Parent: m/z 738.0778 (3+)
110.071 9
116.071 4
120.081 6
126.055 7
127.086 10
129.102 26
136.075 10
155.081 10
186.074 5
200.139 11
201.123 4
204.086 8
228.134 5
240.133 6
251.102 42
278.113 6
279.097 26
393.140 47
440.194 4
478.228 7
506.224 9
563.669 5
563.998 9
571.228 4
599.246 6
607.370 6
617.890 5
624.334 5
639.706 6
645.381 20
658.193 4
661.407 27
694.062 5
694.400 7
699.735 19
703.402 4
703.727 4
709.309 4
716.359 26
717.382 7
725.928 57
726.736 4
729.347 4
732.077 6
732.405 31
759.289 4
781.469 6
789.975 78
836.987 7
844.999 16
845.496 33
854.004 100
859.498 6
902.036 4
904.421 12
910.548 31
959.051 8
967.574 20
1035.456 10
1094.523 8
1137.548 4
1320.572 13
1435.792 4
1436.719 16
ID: DYNIQKESTLHLVLRLRGG, fairly confident
Elemental formula: C97H162N30O29
Explained intensity: 70%
Bonds covered: 8 of 18
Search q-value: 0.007
Assigned peaks:
y15^2+ 854.004
y14^2+ 789.975
y13^2+ 725.928
b3 393.140
a2 251.102
y15-NH3^2+ 845.496
y16^2+ 910.548
prec-NH3^3+ 732.405
y12^2+ 661.407
b2 279.097
y17^3+ 645.381
y17^2+ 967.574
y18^3+ 699.735
y15-H2O^2+ 844.999
int(NI-CO) 200.139
imm Y 136.075
b4 506.224
imm H 110.071
y17-NH3^2+ 959.051
a4 478.228
y14-NH3^2+ 781.469
prec-H2O^3+ 732.077
int(YN) 278.113
y16^3+ 607.370
int(NI) 228.134
y11^2+ 617.890
y16-NH3^2+ 902.036

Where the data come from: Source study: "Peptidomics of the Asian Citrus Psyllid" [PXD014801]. Material from Diaphorina citri was analysed. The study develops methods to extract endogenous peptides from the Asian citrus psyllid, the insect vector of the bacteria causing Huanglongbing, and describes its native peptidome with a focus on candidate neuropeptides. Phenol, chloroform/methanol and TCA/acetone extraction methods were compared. A protease was not used on the sample before the peptides were measured. Instrument used: Orbitrap Fusion Lumos.